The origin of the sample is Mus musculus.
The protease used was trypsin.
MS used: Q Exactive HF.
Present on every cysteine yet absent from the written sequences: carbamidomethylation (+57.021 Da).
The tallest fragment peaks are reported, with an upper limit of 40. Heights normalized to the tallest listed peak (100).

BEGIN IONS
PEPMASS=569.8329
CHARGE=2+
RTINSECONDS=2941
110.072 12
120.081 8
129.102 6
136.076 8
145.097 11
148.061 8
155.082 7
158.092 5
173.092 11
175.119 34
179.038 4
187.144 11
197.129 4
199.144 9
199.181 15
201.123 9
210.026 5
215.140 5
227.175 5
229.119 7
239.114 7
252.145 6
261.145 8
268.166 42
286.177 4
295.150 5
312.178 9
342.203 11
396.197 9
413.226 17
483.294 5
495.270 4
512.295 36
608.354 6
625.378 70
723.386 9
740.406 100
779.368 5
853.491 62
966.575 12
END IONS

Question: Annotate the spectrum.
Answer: 175.119: y(1)+; 312.178: y(2)+; 413.226: y(3)+; 512.295: y(4)+; 625.378: y(5)+; 740.406: y(6)+; 853.491: y(7)+; 966.575: y(8)+; 173.092: b(2)+; 286.177: b(3)+; 158.092: y(1)-NH3+; 295.150: y(2)-NH3+; 396.197: y(3)-NH3+; 495.270: y(4)-NH3+; 608.354: y(5)-NH3+; 723.386: y(6)-NH3+; 155.082: b(2)-H2O+; 268.166: b(3)-H2O+; 145.097: a(2)+; 187.144: internal TI-CO; 197.129: internal TI-H2O; 199.181: internal II-CO; 201.123: internal VT; 215.140: internal TI; 227.175: internal II; 229.119: internal ID; 239.114: internal TH; 342.203: internal IID; 110.072: imm(H)

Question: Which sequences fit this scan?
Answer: ATIIDIVTHR
Estimated probability: 0.99

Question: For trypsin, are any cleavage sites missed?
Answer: Zero.